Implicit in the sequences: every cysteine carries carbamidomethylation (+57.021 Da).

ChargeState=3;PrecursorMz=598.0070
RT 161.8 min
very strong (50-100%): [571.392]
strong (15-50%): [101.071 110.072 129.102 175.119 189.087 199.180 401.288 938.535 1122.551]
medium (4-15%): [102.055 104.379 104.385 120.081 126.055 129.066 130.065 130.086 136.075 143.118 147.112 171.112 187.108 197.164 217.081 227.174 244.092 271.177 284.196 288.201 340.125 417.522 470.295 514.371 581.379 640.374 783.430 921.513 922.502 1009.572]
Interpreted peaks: 175.119 is y1, 288.201 is y2, 401.288 is y3, 514.371 is y4, 571.392 is y5, 938.535 is y9, 1009.572 is y10, 470.295 is b4, 783.430 is b7, 1122.551 is b11, 271.177 is y2-NH3, 921.513 is y9-NH3, 129.066 is internal AG, 143.118 is internal GI-CO, 171.112 is internal GI, 199.180 is internal LL-CO, 227.174 is internal LL, 244.092 is internal DQ, 284.196 is internal GIL, 340.125 is internal AGD(-18.01)N, 101.071 is Imm-Q
Leading candidate: KLLDQGQAGD(-18.01)NVGILLR
Match confidence: probable
Elemental formula: C78H134N24O24 | Monoisotopic mass: 1791.0003 Da | Precursor error: -0.6 ppm | Intensity explained: 61% | Cleavages seen: 9 of 16 | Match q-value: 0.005 | Source protein: Elongation factor Tu (tuf1, Q79G84) | Location: 266-282 | Protein's organism: Bordetella bronchiseptica | Measured neutral mass: 1790.999 Da | Order not fixed by the main ion series: K1-D4, Q5-Q7, G9-N11

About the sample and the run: Organism: Bordetella bronchiseptica. Sample conditions: material: cells; medium: Stainer-Scholte medium. The proteins were cleaved with trypsin. Mass spectrometer used: Q Exactive.